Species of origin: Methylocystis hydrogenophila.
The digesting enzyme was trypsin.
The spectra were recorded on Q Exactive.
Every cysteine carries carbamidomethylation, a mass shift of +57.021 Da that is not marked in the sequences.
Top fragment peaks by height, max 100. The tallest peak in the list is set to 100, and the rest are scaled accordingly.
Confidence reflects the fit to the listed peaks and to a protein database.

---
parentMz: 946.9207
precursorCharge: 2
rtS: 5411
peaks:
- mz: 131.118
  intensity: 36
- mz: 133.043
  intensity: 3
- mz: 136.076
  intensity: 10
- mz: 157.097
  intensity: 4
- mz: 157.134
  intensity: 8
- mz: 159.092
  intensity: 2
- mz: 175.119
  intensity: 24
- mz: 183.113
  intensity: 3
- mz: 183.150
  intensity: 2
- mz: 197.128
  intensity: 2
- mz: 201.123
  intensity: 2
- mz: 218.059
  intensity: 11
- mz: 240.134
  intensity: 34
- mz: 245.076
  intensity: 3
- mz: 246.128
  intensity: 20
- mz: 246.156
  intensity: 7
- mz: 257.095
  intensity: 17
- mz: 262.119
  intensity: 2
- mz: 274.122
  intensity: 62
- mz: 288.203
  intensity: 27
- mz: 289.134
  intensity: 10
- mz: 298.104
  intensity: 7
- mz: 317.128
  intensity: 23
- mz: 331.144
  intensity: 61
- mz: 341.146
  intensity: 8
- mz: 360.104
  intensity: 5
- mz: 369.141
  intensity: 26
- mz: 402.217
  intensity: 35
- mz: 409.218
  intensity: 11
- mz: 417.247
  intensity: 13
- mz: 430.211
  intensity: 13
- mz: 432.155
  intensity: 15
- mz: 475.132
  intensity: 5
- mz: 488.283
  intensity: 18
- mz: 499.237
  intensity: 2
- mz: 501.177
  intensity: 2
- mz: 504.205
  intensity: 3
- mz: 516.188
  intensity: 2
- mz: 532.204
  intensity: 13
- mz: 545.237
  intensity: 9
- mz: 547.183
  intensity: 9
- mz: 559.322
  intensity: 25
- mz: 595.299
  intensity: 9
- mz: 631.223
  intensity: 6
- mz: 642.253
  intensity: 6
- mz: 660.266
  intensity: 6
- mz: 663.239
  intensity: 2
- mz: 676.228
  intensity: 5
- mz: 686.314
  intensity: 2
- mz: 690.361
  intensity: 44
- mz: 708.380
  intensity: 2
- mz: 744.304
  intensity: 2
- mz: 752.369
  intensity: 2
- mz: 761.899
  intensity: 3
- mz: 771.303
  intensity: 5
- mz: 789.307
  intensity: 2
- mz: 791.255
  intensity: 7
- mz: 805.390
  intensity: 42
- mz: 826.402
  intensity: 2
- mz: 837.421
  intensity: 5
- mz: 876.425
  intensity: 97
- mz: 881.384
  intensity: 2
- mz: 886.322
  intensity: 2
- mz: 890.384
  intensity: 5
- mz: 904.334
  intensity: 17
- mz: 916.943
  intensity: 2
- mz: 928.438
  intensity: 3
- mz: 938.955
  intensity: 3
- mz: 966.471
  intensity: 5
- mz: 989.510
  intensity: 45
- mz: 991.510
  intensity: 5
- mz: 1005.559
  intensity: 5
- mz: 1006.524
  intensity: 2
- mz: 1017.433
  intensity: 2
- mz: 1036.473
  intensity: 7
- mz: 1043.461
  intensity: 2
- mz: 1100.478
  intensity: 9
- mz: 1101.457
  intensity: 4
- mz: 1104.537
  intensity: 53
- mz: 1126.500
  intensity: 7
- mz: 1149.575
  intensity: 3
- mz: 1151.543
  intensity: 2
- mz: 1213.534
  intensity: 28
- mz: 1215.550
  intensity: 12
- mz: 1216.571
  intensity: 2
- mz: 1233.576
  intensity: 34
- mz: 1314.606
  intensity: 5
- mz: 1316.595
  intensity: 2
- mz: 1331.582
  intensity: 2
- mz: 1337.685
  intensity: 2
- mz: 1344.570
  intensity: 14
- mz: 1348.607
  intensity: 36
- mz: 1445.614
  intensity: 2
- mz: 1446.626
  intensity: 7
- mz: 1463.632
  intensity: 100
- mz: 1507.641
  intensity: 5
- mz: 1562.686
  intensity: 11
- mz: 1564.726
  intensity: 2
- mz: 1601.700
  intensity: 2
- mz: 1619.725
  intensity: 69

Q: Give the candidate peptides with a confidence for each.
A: LCGVDDEDIADMAAELR
Chance of being right: 99%

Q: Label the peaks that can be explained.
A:
175.119: y1 +R
288.203: y2 +L
417.247: y3 +E
488.283: y4 +A
559.322: y5 +A
690.361: y6 +M
805.390: y7 +D
876.425: y8 +A
989.510: y9 +I
1104.537: y10 +D
1233.576: y11 +E
1348.607: y12 +D
1463.632: y13 +D
1619.725: y15 +GV
890.384: y16++ +C
274.122: b2 +LC
331.144: b3 +G
430.211: b4 +V
545.237: b5 +D
660.266: b6 +D
789.307: b7 +E
904.334: b8 +D
1331.582: y12-NH3
1445.614: y13-H2O
1601.700: y15-H2O
642.253: b6-H2O
771.303: b7-H2O
886.322: b8-H2O
246.128: a2
402.217: a4
157.097: GV internal
218.059: CG internal
245.076: DE internal
317.128: CGV internal
360.104: DDE internal
432.155: CGVD internal
475.132: DDED internal
133.043: imm(C(cam))

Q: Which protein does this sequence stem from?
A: RNA polymerase sigma-54 factor (rpoN, A0ABX6EIQ9, Methylocystis rosea), residues 270 to 286.